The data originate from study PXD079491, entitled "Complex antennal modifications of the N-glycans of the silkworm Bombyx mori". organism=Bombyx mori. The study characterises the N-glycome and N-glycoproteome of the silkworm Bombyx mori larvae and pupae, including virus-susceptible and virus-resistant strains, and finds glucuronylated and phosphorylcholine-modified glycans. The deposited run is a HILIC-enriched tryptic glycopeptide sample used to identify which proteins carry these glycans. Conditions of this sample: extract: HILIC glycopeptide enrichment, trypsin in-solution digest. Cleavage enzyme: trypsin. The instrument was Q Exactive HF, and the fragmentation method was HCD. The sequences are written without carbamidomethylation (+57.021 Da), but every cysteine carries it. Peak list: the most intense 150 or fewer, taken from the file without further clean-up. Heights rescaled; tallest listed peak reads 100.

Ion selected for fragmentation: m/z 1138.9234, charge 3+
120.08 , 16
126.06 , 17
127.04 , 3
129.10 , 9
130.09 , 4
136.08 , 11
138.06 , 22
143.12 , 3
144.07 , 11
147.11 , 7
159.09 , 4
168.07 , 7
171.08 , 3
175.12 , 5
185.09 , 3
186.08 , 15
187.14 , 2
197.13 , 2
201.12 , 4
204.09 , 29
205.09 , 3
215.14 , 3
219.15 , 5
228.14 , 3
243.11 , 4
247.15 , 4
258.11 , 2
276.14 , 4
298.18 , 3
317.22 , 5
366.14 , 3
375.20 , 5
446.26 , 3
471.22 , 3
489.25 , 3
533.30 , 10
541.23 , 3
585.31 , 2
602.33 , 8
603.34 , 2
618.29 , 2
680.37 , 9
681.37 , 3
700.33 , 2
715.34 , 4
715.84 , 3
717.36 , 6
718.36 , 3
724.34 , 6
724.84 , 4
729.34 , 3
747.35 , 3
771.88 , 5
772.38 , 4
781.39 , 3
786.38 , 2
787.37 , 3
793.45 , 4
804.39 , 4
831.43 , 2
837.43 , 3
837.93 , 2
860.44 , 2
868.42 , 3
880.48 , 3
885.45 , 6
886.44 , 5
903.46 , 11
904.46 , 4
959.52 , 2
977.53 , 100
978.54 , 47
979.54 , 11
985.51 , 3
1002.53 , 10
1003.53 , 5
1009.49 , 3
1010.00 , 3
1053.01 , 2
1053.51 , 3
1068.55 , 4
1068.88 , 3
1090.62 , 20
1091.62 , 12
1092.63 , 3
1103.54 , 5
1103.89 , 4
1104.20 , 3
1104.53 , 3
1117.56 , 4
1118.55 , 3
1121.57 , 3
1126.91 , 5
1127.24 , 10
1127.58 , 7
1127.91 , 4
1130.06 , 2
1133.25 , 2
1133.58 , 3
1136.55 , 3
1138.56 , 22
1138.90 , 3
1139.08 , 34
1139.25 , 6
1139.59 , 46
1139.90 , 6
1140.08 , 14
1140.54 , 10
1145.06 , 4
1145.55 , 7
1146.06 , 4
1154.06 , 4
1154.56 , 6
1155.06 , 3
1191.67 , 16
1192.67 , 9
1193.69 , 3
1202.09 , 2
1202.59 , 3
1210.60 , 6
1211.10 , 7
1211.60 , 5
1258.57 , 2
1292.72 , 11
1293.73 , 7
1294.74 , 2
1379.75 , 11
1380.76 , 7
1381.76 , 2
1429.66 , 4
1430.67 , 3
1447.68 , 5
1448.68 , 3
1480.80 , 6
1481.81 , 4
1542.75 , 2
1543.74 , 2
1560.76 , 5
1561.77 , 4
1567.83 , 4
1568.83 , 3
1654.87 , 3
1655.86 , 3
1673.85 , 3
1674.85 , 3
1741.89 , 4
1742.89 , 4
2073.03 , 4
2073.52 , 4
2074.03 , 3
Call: VFQNLDSVVDDNTILSSSTSTTLPSLFSEGLK, probability 0.99
Elemental formula: C149H240N36O55 | Theoretical neutral mass: 3413.7090 Da | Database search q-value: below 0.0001 | Protein match: Lambda-crystallin-like protein (101740023, A0A8R1WNR1) | Position in protein: 106-137 | Protein's organism: Bombyx mori | Measured neutral mass: 3413.748 Da
Peak identities:
147.11  y1
317.22  y3
446.26  y4
533.30  y5
680.37  y6
793.45  y7
880.48  y8
977.53  y9
1090.62  y10
1191.67  y11
1292.72  y12
1379.75  y13
1480.80  y14
1567.83  y15
1654.87  y16
1741.89  y17
247.15  b2
375.20  b3
489.25  b4
602.33  b5
717.36  b6
804.39  b7
903.46  b8
1002.53  b9
1117.56  b10
1447.68  b13
1560.76  b14
1673.85  b15
129.10  y1-H2O
130.09  y1-NH3
959.52  y9-H2O
585.31  b5-NH3
700.33  b6-NH3
786.38  b7-H2O
787.37  b7-NH3
885.45  b8-H2O
886.44  b8-NH3
985.51  b9-NH3
1429.66  b13-H2O
1542.75  b14-H2O
219.15  a2
185.09  PS internal
187.14  TI-CO internal
197.13  TI-H2O internal
201.12  LS internal
215.14  TI internal
228.14  NL internal
243.11  QN internal
276.14  FQ internal
298.18  LPS internal
471.22  QNLD internal
120.08  imm(F)
603.34  b5 M+1
681.37  y6 M+1
718.36  b6 M+1
904.46  b8 M+1
978.54  y9 M+1
979.54  y9 M+2
1003.53  b9 M+1
1091.62  y10 M+1
1092.63  y10 M+2
1118.55  b10 M+1
1192.67  y11 M+1
1293.73  y12 M+1
1380.76  y13 M+1
1381.76  y13 M+2
1430.67  b13-H2O M+1
1448.68  b13 M+1
1481.81  y14 M+1
1561.77  b14 M+1
1568.83  y15 M+1
1655.86  y16 M+1
1674.85  b15 M+1
1742.89  y17 M+1